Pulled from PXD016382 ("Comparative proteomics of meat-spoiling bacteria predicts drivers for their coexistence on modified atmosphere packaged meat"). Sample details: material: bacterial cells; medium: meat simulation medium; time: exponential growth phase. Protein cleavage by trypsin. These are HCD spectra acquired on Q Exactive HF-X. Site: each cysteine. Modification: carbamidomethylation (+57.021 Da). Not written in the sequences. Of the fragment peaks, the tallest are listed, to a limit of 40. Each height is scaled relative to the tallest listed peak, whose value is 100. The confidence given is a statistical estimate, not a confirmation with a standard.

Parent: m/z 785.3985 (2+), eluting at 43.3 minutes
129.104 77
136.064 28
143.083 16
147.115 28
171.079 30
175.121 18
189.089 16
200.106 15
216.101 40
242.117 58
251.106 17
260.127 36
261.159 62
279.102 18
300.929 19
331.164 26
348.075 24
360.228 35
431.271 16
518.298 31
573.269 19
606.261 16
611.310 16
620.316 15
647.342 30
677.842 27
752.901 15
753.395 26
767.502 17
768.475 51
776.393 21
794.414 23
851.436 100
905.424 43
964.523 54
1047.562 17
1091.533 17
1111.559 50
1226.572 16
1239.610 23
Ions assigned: 147.115 is y1 +K, 261.159 is y2 +N, 360.228 is y3 +V, 431.271 is y4 +A, 518.298 is y5 +S, 647.342 is y6 +E, 794.414 is y7 +F, 851.436 is y8 +G, 964.523 is y9 +L, 1111.559 is y10 +M[+15.9949], 1239.610 is y11 +Q, 620.316 is y11^2, 189.089 is b2 +ST, 260.127 is b3 +A, 331.164 is b4 +A, 606.261 is b6 +QM[+15.9949], 129.104 is y1-H2O, 1047.562 is y10-CH4SO, 611.310 is y11-H2O^2, 171.079 is b2-H2O, 242.117 is b3-H2O, 905.424 is b9-H2O, 753.395 is p-CH4SO^2, 776.393 is p-H2O^2, 143.083 is int. AA, 200.106 is int. AQ
First choice: STAAQM[+15.9949]LGFESAVNK (90%)
Modifications: oxidation on M6
Elemental formula: C66H108N18O24S
Calculated mass: 1568.7505 Da
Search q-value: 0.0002
Protein match: ParA family protein (RAK27_18570, A0AAW9K8Z1)
Order taken from the database: S1-T2